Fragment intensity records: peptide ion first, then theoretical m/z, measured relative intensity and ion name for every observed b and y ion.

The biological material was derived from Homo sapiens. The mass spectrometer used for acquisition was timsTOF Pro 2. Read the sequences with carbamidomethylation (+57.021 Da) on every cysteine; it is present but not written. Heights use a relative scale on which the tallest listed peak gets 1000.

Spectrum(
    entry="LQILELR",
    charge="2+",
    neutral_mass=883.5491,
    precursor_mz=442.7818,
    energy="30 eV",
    Mz=[242.150, 288.203, 417.246, 530.330, 597.361, 643.414, 771.472],
    ab=[389, 26, 214, 356, 116, 1000, 222],
    annotation=["b2", "y2", "y3", "y4", "b5", "y5", "y6"]
)

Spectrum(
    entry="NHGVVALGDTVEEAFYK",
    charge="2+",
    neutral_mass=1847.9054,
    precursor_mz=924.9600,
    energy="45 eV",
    Mz=[252.109, 309.131, 310.176, 408.199, 457.245, 507.267, 528.282, 578.305, 657.324, 691.389, 786.367, 863.437, 885.435, 986.483, 1063.553, 1101.510, 1158.531, 1271.615, 1342.652, 1392.675, 1441.721, 1540.789],
    ab=[329, 542, 177, 1000, 463, 445, 396, 268, 342, 408, 469, 518, 256, 201, 354, 146, 293, 549, 457, 116, 329, 238],
    annotation=["b2", "b3", "y2", "b4", "y3", "b5", "y4", "b6", "y5", "b7", "y6", "b9", "y7", "y8", "b11", "y9", "y10", "y11", "y12", "b14", "y13", "y14"]
)

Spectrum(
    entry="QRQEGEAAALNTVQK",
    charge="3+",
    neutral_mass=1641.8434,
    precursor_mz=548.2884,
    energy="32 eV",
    Mz=[400.188, 435.707, 458.267, 471.225, 475.287, 542.268, 589.330, 599.290, 702.414, 728.332, 773.452, 799.369, 844.489, 870.406, 915.526, 941.444],
    ab=[598, 693, 251, 558, 312, 332, 302, 276, 578, 1000, 482, 377, 829, 412, 181, 292],
    annotation=["b7^2+", "b8^2+", "y9^2+", "b9^2+", "y4", "b4", "y5", "b5", "y6", "b6", "y7", "b7", "y8", "b8", "y9", "b9"]
)

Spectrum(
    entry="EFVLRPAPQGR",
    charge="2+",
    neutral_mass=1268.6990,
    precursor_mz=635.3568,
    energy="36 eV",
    Mz=[232.140, 277.118, 376.187, 489.271, 625.342, 645.372, 813.462, 1038.573, 1095.595],
    ab=[686, 1000, 902, 559, 637, 382, 745, 637, 755],
    annotation=["y2", "b2", "b3", "b4", "y6", "b5", "b7", "b9", "b10"]
)